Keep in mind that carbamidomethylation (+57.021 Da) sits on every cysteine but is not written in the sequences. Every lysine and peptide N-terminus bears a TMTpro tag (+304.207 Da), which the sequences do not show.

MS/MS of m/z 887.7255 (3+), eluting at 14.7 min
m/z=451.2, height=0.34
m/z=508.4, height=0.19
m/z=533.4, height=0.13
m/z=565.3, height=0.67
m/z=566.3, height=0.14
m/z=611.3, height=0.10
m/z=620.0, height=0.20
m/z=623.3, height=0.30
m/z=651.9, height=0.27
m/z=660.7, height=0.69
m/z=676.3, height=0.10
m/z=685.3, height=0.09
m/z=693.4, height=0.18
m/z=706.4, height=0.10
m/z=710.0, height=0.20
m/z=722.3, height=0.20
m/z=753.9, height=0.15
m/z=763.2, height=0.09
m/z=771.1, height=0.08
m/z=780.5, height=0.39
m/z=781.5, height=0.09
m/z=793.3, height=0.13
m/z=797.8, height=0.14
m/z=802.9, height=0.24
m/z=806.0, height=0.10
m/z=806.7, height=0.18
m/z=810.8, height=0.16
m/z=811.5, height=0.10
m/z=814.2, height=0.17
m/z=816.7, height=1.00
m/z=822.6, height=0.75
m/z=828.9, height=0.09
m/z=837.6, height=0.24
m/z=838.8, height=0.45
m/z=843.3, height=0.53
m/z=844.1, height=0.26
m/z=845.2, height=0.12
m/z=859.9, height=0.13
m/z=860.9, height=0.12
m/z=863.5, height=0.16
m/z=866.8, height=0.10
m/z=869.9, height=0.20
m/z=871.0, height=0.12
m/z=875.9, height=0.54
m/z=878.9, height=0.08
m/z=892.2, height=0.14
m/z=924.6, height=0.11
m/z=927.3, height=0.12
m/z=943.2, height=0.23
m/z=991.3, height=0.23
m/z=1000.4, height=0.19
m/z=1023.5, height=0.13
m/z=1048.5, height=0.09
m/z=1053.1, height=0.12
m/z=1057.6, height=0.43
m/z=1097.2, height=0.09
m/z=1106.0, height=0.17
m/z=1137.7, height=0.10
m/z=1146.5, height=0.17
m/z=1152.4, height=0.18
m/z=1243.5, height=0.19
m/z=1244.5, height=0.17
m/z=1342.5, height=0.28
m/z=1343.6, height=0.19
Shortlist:
1) S[+79.9663]VNEENGEVS[+79.9663]EDQSQNK (99%)
Modified residues: phosphorylation on S1 and phosphorylation on S10
Chemical formula: C89[13C]14H169N25[15N]4O48P2
Calculated monoisotopic mass: 2660.1501 Da
Precursor mass error: +1.7 ppm
Cleavages seen: 12 of 16
Order taken from the database: S1-N3, G7-E8, D12-Q13
Fragment ions:
ion	m/z
y1	451.2
y2	565.3
y2 isotope	566.3
y8-98^2+	611.3
y8^2+ or y9-98^2+	660.7
y3-17	676.3
b3	685.3
y3	693.4
b10-98^2+	706.4
y9^2+	710.0
y11-98^2+	753.9
y4	780.5
y4 isotope	781.5
y11^2+	802.9
b11-18^2+ or y12-98^2+	810.8
b4	814.2
y12^2+	859.9
y13-98^2+	875.9
b13-98^2+	892.2
y13^2+	924.6
y6	1023.5
b16^2+	1106.0
y7	1152.4
b8	1243.5
b8 isotope	1244.5
b9	1342.5
b9 isotope	1343.6

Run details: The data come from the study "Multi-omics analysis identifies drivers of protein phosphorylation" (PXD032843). Biological source: Mus musculus. The study asks which genetic factors drive protein phosphorylation across genetically diverse mice. Heart, kidney and liver from one male and one female mouse of each of 58 Collaborative Cross strains were profiled for proteins, phosphopeptides and transcripts. Phosphorylation QTL were mapped and mediation analysis identified kinases and other regulators. Each run is a TMT multiplex of many mice. The sample: strain: Collaborative Cross strains (mixed in multiplex); material: kidney; treatment: fasted 6 hours; extract: Fe-NTA phosphopeptide enrichment; multiplexed samples: male and female mice of 58 Collaborative Cross strains plus pooled reference. Proteins were subjected to digestion with trypsin. MS2 fragmentation method: CID. Fragment masses are of low resolution, good to about 0.5 m/z.